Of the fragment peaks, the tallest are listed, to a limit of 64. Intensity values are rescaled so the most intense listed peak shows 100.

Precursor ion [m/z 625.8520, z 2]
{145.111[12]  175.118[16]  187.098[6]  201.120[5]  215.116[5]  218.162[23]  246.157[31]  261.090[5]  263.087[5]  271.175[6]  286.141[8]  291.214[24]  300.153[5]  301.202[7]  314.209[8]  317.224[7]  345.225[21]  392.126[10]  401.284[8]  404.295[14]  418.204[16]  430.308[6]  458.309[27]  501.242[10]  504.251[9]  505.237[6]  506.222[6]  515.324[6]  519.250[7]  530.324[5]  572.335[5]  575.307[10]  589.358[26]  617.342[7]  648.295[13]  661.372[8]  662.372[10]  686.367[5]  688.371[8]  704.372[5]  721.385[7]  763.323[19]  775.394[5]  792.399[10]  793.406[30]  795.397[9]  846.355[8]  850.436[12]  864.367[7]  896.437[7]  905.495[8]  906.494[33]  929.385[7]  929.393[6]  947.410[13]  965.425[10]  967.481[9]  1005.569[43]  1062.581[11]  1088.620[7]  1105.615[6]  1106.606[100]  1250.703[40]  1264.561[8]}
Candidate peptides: {"[iTRAQ4plex]-TVLMMELIR as its M+1 isotope": 0.90, "[iTRAQ4plex]-TVLTLSM[Oxidation]VAR": 0.05}
Modified residues: an iTRAQ 4-plex tag on the N-terminus
Elemental formula: C52[13C]3H100N13[15N]O14S2
Explained intensity: 33%
Bonds covered: 7 of 8
Stretches of unproven order: none
Peaks accounted for (first sequence): 175.118: y(1) | 401.284: y(3) | 530.324: y(4) | 661.372: y(5) | 792.399: y(6) | 905.495: y(7) | 246.157: b(1) | 345.225: b(2) | 458.309: b(3) | 589.358: b(4) | 271.175: y(2)-NH3 | 775.394: y(6)-NH3 | 218.162: a(1) | 430.308: a(3) | 662.372: y(5) 13C | 793.406: y(6) 13C | 906.494: y(7) 13C

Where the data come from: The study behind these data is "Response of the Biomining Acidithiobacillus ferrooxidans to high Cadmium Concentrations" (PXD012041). Derived from Acidithiobacillus ferrooxidans ATCC 53993. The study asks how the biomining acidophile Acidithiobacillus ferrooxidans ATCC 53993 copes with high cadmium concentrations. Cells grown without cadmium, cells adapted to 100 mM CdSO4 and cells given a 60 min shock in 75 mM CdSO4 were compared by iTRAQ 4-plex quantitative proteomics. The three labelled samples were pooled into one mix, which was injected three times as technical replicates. Recorded for this sample: strain: ATCC 53993; material: cells; itraq mix: control (114), adapted to 100 mM CdSO4 (115), 60 min shock in 75 mM CdSO4 (116). The digestion used trypsin. Data acquired on TripleTOF 5600.